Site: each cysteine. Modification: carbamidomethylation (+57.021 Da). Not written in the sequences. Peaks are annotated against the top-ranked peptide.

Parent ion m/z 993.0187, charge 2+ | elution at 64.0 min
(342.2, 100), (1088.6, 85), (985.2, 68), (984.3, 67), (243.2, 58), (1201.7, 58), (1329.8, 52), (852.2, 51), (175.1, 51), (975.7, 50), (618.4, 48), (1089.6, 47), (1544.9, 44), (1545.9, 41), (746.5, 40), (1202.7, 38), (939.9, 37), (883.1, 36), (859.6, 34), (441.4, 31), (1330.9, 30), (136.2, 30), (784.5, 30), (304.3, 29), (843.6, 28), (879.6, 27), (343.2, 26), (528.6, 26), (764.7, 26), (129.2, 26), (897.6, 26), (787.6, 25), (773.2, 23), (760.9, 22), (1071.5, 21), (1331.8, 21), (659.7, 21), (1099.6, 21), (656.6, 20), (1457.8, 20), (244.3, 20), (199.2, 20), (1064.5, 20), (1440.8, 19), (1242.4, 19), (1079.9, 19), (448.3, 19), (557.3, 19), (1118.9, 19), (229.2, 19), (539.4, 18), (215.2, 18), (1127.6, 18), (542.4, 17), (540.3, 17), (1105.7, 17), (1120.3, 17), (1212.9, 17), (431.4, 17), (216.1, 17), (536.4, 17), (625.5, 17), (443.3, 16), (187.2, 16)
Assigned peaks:
b3 342.2
y9 1088.6
prec-H2O++ 984.3
b2 243.2
y10 1201.7
y11 1329.8
y1 175.1
y5 618.4
y9 isotope 1089.6
y13 1544.9
y13 isotope 1545.9
y6 746.5
y10 isotope 1202.7
y7 859.6
b4 441.4
y11 isotope 1330.9
b7 784.5
y2 304.3
b8-H2O 879.6
b8 897.6
y13++ 773.2
y9-NH3 1071.5
b6 or y11-H2O++ 656.6
y12 1457.8
y12-NH3 1440.8
a2 215.2
Proposed sequence: IEVVSQQINDLQSQVER - confident, 99%
Mods: none | Formula: C83H141N25O31 | Precursor mass error: +0.2 ppm | Intensity explained: 54% | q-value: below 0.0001 | Precursor neutral mass: 1984.023 Da

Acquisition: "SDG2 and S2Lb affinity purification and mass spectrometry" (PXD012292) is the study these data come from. Organism: Arabidopsis thaliana. Anti-GFP or anti-MYC trap immunoprecipitation from 10-day-old seedlings in modified RIPA buffer; single SDS-PAGE gel slice, in-gel trypsin/LysC digestion; nanoLC C18 100-min gradient on Orbitrap Fusion, HCD MS/MS in ion trap. The sample: material: seedlings; time: 10 days old. Proteolysis was carried out with trypsin. Data were collected on Orbitrap Fusion. MS2 resolution: low (0.5 m/z tolerance).